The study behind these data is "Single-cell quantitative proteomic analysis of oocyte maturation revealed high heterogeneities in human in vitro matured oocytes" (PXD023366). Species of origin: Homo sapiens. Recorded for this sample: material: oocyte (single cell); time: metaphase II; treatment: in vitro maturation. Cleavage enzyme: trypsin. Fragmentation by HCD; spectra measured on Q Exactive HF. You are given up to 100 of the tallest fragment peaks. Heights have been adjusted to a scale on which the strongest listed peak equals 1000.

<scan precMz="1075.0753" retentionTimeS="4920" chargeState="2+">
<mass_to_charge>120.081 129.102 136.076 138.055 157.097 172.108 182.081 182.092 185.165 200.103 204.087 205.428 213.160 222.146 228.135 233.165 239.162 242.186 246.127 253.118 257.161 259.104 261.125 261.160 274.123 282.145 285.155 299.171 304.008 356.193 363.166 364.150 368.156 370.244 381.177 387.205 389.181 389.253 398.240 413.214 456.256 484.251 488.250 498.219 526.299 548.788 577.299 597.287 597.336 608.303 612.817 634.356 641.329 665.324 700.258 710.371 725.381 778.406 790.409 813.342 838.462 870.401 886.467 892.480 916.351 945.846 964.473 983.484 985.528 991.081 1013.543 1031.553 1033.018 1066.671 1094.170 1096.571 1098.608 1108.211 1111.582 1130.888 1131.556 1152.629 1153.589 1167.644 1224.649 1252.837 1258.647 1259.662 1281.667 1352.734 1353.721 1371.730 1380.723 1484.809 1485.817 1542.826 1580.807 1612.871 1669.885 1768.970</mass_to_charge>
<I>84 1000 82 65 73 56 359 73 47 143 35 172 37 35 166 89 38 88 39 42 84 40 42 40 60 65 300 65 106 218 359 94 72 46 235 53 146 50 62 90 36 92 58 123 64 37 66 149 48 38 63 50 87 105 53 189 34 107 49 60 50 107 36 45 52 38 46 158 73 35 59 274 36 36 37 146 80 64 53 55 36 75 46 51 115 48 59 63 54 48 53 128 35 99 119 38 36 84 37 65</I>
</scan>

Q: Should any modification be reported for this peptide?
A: Yes: carbamidomethylation on C11.

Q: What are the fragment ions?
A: 182.081 -> y_1+ +Y, 253.118 -> y_2+ +A, 381.177 -> y_3+ +Q, 608.303 -> y_6+ +AGV, 665.324 -> y_7+ +G, 778.406 -> y_8+ +L, 261.160 -> b_2+ +FL, 389.253 -> b_3+ +K, 886.467 -> b_8+, 985.528 -> b_9+ +V, 1098.608 -> b_10+ +L, 1258.647 -> b_11+ +C[Carbamidomethyl], 1371.730 -> b_12+ +I, 1484.809 -> b_13+ +L, 1612.871 -> b_15+ +GA, 1669.885 -> b_16+ +G, 1768.970 -> b_17+ +V, 363.166 -> y_3-H2O+, 364.150 -> y_3-NH3+, 1353.721 -> b_12-H2O+, 233.165 -> a_2+, 228.135 -> int(AGV), 282.145 -> int(PPS), 285.155 -> int(GVQ), 299.171 -> int(VQA), 356.193 -> int(AGVQ), 387.205 -> int(LC[Carbamidomethyl]I), 498.219 -> int(PPSSE), 597.287 -> int(PPSSEV), 120.081 -> F immonium, 136.076 -> Y immonium, 1485.817 -> b_13+ 13C

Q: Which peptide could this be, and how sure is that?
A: FLKPPSSEVLC[Carbamidomethyl]ILGAGVQAY
Probability: 0.99

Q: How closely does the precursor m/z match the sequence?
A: The computed m/z is 1075.0717; the error is therefore +3.3 ppm.

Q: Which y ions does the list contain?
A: y1, y2, y3, y6, y7 and y8.

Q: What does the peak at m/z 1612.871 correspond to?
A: Ion: b_15+. m/z: 1612.871. Corresponds to the first 15 residues (FLKPPSSEVLCILGA), charge 1+.

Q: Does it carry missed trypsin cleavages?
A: No missed sites.